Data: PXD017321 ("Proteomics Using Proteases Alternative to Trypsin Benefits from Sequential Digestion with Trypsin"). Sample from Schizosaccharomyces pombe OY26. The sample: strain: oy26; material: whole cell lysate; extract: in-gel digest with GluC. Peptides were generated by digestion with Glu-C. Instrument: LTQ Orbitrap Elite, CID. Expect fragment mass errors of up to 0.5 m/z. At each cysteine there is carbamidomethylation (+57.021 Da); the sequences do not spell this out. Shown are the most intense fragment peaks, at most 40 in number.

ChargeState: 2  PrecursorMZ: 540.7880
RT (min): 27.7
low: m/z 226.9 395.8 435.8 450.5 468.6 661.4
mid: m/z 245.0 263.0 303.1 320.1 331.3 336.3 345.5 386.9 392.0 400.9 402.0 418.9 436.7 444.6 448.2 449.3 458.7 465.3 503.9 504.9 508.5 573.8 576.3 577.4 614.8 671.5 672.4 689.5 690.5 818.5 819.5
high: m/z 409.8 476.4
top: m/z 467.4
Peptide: YRKKIEDE
Confidence: firm
Other candidates: none
PTMs: none; Formula: C47H77N13O16; Error: +0.3 ppm; Organism: Schizosaccharomyces pombe; Order taken from the database: Y1-R2
Ion assignments: 263.0: y2 +DE | 392.0: y3 +E | 320.1: b2 +YR | 448.2: b3 +K | 576.3: b4 +K | 689.5: b5 +I | 818.5: b6 +E | 409.8: b6(2+) | 467.4: b7(2+) +D | 245.0: y2-H2O | 303.1: b2-NH3 | 671.5: b5-H2O | 661.4: a5 | 577.4: b4+i | 690.5: b5+i | 819.5: b6+i